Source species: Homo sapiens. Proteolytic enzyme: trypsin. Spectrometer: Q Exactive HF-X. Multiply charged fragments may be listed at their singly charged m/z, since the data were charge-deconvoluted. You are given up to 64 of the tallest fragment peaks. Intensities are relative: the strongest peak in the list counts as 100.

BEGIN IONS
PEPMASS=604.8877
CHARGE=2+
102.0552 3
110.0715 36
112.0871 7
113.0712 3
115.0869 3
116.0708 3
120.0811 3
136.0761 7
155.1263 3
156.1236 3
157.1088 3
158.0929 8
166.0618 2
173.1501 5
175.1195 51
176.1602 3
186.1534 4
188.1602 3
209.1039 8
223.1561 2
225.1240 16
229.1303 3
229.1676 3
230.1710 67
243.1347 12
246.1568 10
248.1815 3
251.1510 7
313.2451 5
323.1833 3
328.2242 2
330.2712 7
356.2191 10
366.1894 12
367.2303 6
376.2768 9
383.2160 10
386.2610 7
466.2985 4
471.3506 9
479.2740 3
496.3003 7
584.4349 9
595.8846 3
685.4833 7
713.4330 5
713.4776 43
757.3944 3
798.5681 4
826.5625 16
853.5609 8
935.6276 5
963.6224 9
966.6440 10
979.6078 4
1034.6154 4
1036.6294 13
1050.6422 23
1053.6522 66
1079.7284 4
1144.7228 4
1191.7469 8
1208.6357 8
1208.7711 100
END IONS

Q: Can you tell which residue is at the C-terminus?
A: R = arginine.

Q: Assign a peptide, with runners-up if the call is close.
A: [Acetyl]-SILK[TMT6plex]IHAR
Confidence: 99%
Competing matches: n/a

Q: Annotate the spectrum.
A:
102.0552  a(1)
110.0715  imm. H
112.0871  imm. R-NH3
157.1088  y(1)-H2O
158.0929  y(1)-NH3
175.1195  y(1)
225.1240  b(2)-H2O
229.1303  y(2)-NH3
230.1710  whole tag
243.1347  b(2)
246.1568  y(2)
328.2242  a(3)
356.2191  b(3)
366.1894  y(3)-NH3
383.2160  y(3)
479.2740  y(4)-NH3
496.3003  y(4)
584.4349  int(ILK[TMT6plex])
595.8846  parent-H2O++
685.4833  a(4)
713.4776  b(4)
798.5681  a(5)
826.5625  b(5)
853.5609  y(5)
935.6276  a(6)
963.6224  b(6)
966.6440  y(6)
1079.7284  y(7)
1208.7711  parent

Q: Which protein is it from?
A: Alpha-enolase (ENO1, P06733), residues 2 to 9.